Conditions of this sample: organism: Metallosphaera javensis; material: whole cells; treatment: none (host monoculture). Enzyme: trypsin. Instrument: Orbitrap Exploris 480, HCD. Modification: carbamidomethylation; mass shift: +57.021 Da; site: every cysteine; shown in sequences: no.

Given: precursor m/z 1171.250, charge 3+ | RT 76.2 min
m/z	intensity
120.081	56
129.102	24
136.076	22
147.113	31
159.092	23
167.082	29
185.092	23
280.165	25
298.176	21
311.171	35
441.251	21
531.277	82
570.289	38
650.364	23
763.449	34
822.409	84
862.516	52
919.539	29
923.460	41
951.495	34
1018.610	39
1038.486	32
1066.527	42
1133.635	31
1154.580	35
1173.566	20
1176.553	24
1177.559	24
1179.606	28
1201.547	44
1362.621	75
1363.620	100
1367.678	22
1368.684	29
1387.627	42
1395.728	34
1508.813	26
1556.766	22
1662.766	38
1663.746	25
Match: IEGYREDIAEGEPSIILATSGMLN(deam)GGPAVEFFK [90%]
Bonds covered: 9 of 32
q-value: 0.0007
Assigned peaks:
| m/z | ion |
|---|---|
| 120.081 | F immonium |
| 129.102 | y1-H2O |
| 136.076 | Y immonium |
| 147.113 | y1 |
| 280.165 | PSI-H2O internal |
| 298.176 | PSI internal |
| 441.251 | y3 |
| 570.289 | y4 |
| 951.495 | y9 |
| 1066.527 | y10 |
| 1176.553 | b10 |
| 1177.559 | b10+i |
| 1179.606 | y11 |
| 1362.621 | b12 |
| 1363.620 | b12+i |
| 1367.678 | y13 |
| 1368.684 | y13+i |